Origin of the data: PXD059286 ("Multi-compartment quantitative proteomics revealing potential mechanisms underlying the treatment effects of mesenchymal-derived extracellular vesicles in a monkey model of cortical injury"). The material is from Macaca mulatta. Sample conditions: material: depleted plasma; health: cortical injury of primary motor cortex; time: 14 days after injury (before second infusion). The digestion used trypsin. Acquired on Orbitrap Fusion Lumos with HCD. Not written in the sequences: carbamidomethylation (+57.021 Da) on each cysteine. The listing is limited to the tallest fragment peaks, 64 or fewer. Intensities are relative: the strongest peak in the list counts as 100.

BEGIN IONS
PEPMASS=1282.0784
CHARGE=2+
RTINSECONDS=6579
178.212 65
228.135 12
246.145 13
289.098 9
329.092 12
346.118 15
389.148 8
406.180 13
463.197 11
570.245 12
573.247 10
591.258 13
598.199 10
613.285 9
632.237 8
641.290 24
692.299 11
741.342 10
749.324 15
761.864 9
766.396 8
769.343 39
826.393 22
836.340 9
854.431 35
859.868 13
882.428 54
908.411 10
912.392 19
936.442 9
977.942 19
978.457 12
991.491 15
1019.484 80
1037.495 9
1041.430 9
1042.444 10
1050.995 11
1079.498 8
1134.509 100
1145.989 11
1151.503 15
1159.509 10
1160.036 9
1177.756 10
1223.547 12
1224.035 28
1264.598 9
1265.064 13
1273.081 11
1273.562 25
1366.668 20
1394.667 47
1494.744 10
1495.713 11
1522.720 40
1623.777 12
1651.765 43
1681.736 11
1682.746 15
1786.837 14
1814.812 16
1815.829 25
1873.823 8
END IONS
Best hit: (-17.03)-QRAACAQLHDFLQEYGTQGCQV (confidence 99%)
Matched intensity: 75%
Bond coverage: 16 of 21
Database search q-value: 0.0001
Measured neutral mass: 2562.142 Da
Residues whose order the peaks leave open: Q1-C5, F11-L12
Fragment ions: 228.14: y2-H2O | 246.15: y2 | 289.10: int. CQ | 346.12: int. QGC | 389.15: y3-NH3 | 406.18: y3 | 463.20: y4 | 570.25: b5 | 591.26: y5 | 613.29: a6 | 641.29: b6 | 692.30: y6 | 749.32: y7 | 761.86: b13++ | 769.34: b7 | 826.39: b14++ | 854.43: a8 | 882.43: b8 | 912.39: y8 | 936.44: b16++ | 977.94: b17-H2O++ | 978.46: b17-NH3++ | 991.49: a9 | 1019.48: b9 | 1041.43: y9 | 1051.00: b18++ | 1079.50: b19++ | 1134.51: b10 | 1159.51: b20++ | 1223.55: b21++ | 1273.08: prec-H2O++ | 1273.56: prec-NH3++ | 1366.67: a12 | 1394.67: b12 | 1522.72: b13 | 1623.78: a14 | 1651.77: b14 | 1681.74: y14 | 1682.75: y14 isotope | 1786.84: a15 | 1814.81: b15 | 1815.83: b15 isotope